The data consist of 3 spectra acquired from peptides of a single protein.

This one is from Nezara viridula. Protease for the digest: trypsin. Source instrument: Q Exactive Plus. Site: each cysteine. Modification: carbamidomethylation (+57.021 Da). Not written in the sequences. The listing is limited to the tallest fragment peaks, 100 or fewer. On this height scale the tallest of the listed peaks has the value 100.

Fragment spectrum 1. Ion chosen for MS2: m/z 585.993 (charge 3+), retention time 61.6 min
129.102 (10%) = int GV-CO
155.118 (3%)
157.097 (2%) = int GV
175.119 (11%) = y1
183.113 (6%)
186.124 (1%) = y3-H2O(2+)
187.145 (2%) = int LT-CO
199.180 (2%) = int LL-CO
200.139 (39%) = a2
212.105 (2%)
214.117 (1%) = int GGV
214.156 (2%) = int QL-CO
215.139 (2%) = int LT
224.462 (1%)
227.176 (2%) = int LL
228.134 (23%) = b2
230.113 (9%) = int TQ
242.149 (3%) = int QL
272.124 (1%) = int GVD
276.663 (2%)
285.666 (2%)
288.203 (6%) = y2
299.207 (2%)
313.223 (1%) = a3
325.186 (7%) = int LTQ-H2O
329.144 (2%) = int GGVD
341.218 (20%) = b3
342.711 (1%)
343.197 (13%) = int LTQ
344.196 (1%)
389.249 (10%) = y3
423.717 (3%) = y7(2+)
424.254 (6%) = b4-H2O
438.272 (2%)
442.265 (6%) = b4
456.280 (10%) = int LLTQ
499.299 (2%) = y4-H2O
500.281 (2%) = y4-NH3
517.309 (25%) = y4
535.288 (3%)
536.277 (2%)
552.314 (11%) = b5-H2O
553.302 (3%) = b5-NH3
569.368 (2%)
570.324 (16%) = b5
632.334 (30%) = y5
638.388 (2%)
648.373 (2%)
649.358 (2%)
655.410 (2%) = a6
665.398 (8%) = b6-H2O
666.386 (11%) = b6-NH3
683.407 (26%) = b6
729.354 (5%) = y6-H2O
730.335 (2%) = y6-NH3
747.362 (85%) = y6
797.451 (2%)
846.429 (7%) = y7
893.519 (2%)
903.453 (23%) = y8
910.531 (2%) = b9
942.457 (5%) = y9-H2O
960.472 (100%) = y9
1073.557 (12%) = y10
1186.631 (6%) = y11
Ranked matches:
- NLLTQLLGGVDDQTLR | 99%

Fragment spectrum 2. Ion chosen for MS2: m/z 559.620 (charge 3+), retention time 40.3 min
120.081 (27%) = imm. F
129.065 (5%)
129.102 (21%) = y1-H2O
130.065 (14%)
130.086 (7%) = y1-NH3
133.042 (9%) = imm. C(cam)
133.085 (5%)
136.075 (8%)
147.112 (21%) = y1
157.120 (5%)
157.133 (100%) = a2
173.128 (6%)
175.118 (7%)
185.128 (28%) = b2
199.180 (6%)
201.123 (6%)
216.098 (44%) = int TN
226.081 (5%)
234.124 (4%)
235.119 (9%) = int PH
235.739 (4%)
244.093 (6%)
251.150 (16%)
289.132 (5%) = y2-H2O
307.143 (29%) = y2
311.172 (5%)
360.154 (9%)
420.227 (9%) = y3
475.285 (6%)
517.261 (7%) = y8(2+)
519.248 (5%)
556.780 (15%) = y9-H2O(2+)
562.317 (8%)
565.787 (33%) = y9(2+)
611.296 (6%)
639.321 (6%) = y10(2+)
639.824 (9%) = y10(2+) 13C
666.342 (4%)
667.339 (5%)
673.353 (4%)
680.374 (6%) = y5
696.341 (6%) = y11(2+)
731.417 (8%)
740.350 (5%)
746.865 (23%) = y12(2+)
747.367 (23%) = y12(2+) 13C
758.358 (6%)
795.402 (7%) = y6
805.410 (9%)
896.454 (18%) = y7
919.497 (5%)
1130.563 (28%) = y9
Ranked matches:
- ALTNFPHTDFILCK | 99%

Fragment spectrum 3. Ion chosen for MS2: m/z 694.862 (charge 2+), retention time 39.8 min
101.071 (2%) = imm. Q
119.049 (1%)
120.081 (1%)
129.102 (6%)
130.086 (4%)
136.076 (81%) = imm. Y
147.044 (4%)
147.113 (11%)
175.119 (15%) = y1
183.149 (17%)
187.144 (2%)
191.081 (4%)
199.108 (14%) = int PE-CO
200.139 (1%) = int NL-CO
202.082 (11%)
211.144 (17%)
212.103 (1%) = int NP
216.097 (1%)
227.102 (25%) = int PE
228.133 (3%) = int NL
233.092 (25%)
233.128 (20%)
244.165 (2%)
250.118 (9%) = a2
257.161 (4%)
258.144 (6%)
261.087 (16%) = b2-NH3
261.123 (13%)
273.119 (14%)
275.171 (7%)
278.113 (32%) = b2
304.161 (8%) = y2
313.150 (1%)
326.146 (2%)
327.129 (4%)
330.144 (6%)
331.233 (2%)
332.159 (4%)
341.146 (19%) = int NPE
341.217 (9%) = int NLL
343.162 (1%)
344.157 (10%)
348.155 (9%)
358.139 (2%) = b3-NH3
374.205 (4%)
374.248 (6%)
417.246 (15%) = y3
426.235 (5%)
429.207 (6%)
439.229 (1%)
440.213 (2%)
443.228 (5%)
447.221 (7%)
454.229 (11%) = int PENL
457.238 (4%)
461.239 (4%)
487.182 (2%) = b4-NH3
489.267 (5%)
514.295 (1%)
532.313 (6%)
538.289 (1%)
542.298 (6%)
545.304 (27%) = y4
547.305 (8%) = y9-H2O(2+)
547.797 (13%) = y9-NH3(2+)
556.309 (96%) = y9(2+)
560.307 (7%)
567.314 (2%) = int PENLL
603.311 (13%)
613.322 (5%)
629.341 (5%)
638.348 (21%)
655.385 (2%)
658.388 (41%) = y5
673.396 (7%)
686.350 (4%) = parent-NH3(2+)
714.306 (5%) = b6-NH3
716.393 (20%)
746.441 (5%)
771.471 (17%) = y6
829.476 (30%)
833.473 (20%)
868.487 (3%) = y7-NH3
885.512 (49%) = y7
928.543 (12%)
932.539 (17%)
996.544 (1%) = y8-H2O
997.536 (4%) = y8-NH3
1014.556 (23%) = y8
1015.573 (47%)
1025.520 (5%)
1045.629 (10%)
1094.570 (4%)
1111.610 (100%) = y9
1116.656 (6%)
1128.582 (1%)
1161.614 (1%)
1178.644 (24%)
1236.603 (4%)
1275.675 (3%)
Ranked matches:
- YNPENLLQLER | 99%
Likely also present: LPYSVLINDVQK, 2+, precursor 694.89. Ions: 147.113 = y1 | 211.144 = b2 | 275.171 = y2 | 374.205 = b3 | 461.239 = b4 | 489.267 = y4 | 560.307 = b5 | 603.311 = y5 | 673.396 = b6 | 716.393 = y6 | 829.476 = y7 | 928.543 = y8 | 1015.573 = y9 | 1178.644 = y10

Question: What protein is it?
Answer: Eukaryotic translation initiation factor 3 subunit K (NEZAVI_LOCUS6235, A0A9P0MIB3).

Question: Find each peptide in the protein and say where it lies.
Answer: YNPENLLQLER (19-29), ALTNFPHTDFILCK (70-83), NLLTQLLGGVDDQTLR (156-171).

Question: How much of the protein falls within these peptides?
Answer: The sequence coverage is 41 of 218 residues, equal to 19%.